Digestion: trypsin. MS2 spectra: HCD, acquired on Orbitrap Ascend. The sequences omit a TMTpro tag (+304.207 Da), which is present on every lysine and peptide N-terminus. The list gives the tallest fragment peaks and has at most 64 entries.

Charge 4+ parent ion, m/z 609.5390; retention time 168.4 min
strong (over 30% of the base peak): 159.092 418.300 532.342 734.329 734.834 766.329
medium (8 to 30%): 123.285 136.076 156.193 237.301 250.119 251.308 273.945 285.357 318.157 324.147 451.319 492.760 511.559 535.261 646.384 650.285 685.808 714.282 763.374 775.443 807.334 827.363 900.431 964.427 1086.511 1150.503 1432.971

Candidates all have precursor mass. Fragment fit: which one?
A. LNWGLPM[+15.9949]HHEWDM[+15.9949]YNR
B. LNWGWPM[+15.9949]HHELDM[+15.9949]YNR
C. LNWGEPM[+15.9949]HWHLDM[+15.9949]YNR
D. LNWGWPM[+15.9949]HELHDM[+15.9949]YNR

LNWGEPM[+15.9949]HWHLDM[+15.9949]YNR (C).

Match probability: 0.98
Matched peaks: 159.092 immonium W | 532.342 b(2) | 418.300 b(1) | 734.834 y(11)-CH4SO(2+) M+1 | 766.329 y(11)(2+) | 734.329 y(11)-CH4SO(2+) | 775.443 b(4) | 900.431 y(7)-CH4SO | 650.285 y(5)-CH4SO | 1086.511 y(8)-CH4SO | 714.282 y(5) | 1150.503 y(8) | 136.076 immonium Y | 535.261 y(4)-CH4SO | 763.374 y(6)-CH4SO | 324.147 internal HW | 964.427 y(7) | 827.363 y(6)